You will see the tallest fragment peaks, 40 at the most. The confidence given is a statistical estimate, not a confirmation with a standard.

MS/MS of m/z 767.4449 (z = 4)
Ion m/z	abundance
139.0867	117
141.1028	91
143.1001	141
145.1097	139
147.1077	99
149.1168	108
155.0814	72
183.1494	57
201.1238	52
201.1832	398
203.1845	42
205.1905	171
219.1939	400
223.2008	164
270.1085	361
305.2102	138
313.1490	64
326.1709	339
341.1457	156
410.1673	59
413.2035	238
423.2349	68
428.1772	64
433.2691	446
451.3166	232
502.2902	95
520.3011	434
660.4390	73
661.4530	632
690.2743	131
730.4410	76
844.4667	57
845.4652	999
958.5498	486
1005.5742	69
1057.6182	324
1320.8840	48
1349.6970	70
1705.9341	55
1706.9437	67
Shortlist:
1) [+304.2054]-QSPIDIVPGDASFDGGLK[+304.2054]PLK[+304.2054] | probable
Modified residues: an iTRAQ 8-plex tag on the N-terminus, an iTRAQ 8-plex tag on K18 and an iTRAQ 8-plex tag on K21
Molecular formula: C118[13C]21H228N33[15N]3O40
Calculated monoisotopic mass: 3065.7529 Da
Cleavages seen: 9 of 20
Precursor neutral mass: 3065.750 Da
Order not shown by the fragments: P3-I4, P8-D14, G15-K18, P19-L20
Annotation: 451.3166 -> y_1, 661.4530 -> y_3, 1320.8840 -> y_7, 1005.5742 -> y_14^2, 433.2691 -> b_1, 520.3011 -> b_2, 730.4410 -> b_4, 845.4652 -> b_5, 958.5498 -> b_6, 1057.6182 -> b_7, 502.2902 -> b_2-H2O, 155.0814 -> internal-PG, 270.1085 -> internal-PGD, 326.1709 -> internal-PID, 341.1457 -> internal-PGDA, 413.2035 -> internal-SPID, 428.1772 -> internal-PGDAS, 305.2102 -> tag ion

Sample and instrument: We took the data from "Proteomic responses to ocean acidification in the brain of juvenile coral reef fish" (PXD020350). The biological material was derived from Acanthochromis polyacanthus. Sample conditions: material: whole brain; time: juvenile, 5 weeks old; extract: protein, tryptic peptides, SCX fractionated; mixed channels: control and elevated CO2 (short-term, long-term, inter-generational) for sensitive and tolerant parental phenotypes. The proteins had been digested by trypsin. Recorded on Q Exactive HF.